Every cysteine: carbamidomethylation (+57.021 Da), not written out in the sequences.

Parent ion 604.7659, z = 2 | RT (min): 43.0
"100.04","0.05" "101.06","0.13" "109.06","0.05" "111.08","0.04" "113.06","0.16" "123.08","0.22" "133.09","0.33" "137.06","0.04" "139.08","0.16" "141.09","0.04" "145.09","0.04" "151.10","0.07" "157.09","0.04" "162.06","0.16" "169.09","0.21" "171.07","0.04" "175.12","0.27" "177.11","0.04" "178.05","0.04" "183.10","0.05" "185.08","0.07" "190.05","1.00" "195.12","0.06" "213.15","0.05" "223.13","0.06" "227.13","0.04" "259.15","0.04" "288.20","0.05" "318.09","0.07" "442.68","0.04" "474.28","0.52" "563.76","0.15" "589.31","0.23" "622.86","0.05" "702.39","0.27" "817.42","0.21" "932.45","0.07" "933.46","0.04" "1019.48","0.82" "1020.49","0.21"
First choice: (ac)-M(ox)SDDIDWLR
Reliability: 99%
Runners-up: none
Taxon: Homo sapiens
Residues the ladder does not order: none
Explained peaks:
- a1, 162.06
- y1, 175.12
- b1, 190.05
- y2, 288.20
- SDD internal, 318.09
- y3, 474.28
- y4, 589.31
- y5, 702.39
- y6, 817.42
- y7, 932.45
- y8, 1019.48

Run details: The biological source of the sample is Homo sapiens. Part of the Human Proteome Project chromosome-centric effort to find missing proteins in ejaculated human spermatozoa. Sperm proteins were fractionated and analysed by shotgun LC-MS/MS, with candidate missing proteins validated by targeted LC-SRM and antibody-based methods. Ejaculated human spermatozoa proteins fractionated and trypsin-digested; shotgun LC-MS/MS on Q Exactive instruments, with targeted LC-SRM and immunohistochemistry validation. Recorded for this sample: material: ejaculated spermatozoa. The spectra were recorded with HCD fragmentation.